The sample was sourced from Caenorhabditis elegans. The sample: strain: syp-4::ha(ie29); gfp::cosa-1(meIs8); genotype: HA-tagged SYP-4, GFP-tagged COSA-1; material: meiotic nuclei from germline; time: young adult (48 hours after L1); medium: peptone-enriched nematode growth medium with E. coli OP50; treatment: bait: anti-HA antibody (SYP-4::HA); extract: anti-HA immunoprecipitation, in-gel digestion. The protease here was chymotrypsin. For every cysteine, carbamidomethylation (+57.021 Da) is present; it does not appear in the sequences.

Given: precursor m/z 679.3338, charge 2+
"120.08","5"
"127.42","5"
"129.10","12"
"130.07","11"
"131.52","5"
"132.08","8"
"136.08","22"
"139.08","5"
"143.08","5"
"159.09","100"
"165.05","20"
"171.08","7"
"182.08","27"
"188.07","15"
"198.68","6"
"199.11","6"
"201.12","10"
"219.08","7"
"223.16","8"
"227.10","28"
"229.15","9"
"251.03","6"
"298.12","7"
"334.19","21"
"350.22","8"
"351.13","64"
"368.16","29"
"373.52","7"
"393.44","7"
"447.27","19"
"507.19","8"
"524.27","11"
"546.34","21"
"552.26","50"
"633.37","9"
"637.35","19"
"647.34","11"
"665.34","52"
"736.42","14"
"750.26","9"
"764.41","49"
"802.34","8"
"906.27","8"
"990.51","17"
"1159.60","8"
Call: MSPVHIVPEWY
Conf.: very strong, 99%
Also possible: -
PTMs: none
Calculated mass: 1356.6536 Da
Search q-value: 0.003
Specificity: one end was not made by the enzyme
Annotation: 136.08 -> immonium Y, 159.09 -> immonium W, 182.08 -> y1, 199.11 -> int PE-28, 219.08 -> b2, 227.10 -> int PE, 298.12 -> b3-18, 334.19 -> int PVH, 350.22 -> int VHI, 368.16 -> y2, 447.27 -> int PVHI, 524.27 -> a5, 546.34 -> int PVHIV, 552.26 -> b5, 637.35 -> a6, 647.34 -> b6-18, 665.34 -> b6, 736.42 -> a7, 764.41 -> b7, 990.51 -> b9